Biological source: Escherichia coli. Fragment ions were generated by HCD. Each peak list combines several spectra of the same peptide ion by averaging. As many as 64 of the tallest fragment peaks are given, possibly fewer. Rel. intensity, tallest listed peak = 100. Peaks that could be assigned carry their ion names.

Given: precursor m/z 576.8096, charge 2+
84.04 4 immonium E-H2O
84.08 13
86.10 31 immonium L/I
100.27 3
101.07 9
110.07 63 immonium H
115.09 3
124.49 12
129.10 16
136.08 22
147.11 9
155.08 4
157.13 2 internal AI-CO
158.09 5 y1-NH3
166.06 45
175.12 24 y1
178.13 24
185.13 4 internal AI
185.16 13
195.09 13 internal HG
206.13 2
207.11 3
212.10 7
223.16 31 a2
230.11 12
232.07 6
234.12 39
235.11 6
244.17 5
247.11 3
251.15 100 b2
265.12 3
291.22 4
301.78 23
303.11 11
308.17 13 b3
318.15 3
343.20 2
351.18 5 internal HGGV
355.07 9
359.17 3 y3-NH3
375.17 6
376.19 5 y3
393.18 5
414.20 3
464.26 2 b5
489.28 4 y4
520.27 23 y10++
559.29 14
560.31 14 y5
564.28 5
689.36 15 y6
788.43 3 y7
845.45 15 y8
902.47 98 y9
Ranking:
1. LHGGVEAISNR (confidence 99%)
Calculated monoisotopic mass: 1151.6047 Da | Protein: Uncharacterized protein YeiB (yeiB, P25747) | Position in protein: 176-186 | Organism: Escherichia coli | Residues whose order the peaks leave open: S9-N10